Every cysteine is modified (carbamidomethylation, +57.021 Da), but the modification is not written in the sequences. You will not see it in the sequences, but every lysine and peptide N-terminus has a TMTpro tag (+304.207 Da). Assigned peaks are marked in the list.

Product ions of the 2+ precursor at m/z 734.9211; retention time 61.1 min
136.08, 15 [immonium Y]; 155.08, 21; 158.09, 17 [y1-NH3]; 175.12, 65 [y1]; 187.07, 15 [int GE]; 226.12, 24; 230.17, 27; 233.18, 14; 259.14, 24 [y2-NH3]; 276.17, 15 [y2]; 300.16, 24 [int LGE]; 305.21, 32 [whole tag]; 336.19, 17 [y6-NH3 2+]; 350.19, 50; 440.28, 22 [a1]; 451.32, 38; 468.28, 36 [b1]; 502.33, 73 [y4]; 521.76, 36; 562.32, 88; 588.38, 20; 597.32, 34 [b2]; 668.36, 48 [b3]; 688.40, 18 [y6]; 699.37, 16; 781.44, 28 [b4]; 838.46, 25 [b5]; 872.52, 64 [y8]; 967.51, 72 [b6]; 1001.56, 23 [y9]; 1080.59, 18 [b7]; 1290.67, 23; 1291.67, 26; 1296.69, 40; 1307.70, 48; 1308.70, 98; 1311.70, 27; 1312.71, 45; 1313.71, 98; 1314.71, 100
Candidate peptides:
- YEALGEIITR (firm)
Calculated monoisotopic mass: 1467.8258 Da
Mass error: +1.3 ppm
Bond coverage: 9 of 9
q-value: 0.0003
Protein match: ARB2 cotranscriptional regulator A (Arb2a, A0A1W2Q630)
Protein positions: 98-107
Species: Rattus norvegicus

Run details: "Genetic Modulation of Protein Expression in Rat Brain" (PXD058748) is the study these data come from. This one is from Rattus norvegicus. Sample details: material: whole brain. The proteins were cleaved with trypsin. Acquisition details: instrument Orbitrap Fusion, fragmentation HCD.